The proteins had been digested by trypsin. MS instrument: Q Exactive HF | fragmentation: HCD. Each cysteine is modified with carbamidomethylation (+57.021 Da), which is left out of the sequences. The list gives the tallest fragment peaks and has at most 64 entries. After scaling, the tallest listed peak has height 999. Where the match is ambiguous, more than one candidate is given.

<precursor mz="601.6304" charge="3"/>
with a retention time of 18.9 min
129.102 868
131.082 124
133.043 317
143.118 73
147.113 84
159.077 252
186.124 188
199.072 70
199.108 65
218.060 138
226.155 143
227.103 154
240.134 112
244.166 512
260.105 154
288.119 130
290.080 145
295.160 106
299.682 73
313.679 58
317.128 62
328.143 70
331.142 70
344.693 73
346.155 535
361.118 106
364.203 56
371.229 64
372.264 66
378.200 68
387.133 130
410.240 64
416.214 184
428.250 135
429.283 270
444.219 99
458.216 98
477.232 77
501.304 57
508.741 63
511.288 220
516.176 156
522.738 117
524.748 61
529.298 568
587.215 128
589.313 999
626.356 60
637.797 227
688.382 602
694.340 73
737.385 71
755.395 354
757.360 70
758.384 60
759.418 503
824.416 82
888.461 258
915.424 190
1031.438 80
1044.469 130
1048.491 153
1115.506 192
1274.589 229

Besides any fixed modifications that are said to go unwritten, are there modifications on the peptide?
No, none.

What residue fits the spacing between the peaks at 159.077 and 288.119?
The gap comes to 129.042. The residue that fits is glutamate (E), residue mass 129.043.

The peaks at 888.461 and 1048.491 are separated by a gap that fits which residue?
Peak-to-peak difference 160.030; matches cysteine (C) with carbamidomethylation, residue mass 160.031.

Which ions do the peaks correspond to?
147.113: y1 +K, 244.166: y2 +P, 372.264: y3 +K, 429.283: y4 +G, 589.313: y5 +C, 295.160: y5²⁺, 688.382: y6 +V, 344.693: y6²⁺, 759.418: y7 +A, 888.461: y8 +E, 1048.491: y9 +C, 524.748: y9²⁺, 1274.589: y11 +PE, 637.797: y11²⁺, 694.340: y12²⁺ +L, 758.384: y13²⁺ +K, 159.077: b2 +TG, 288.119: b3 +E, 416.214: b4 +K, 529.298: b5 +L, 626.356: b6 +P, 313.679: b6²⁺, 755.395: b7 +E, 378.200: b7²⁺, 915.424: b8 +C, 458.216: b8²⁺, 1044.469: b9 +E, 522.738: b9²⁺, 1115.506: b10 +A, 129.102: y1-H2O, 226.155: y2-H2O, 511.288: b5-H2O, 737.385: b7-H2O, 131.082: a2, 501.304: a5, 186.124: GK internal, 199.108: PE-CO internal, 218.060: CG internal, 227.103: PE internal, 260.105: VC internal, 290.080: EC internal, 317.128: VCG internal, 331.142: AVC internal, 346.155: CGK internal, 361.118: CEA internal, 371.229: EKL internal, 387.133: PEC internal, 428.250: GEKL internal, 516.176: PECE internal, 587.215: PECEA internal, 133.043: imm(C(cam))

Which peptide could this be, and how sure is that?
TGEKLPECEAVCGKPK, high, 99%

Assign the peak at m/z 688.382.
Peak at m/z 688.382, assigned y6: the last 6 residues (VCGKPK), charge 1+.

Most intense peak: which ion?
The signal at m/z 589.313 is annotated y5: the last 5 residues (CGKPK), charge 1+.

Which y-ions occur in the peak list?
y1, y2, y3, y4, y5, y6, y7, y8, y9, y11, y12 and y13.

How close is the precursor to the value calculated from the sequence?
The computed m/z is 601.6307; the error is therefore -0.5 ppm.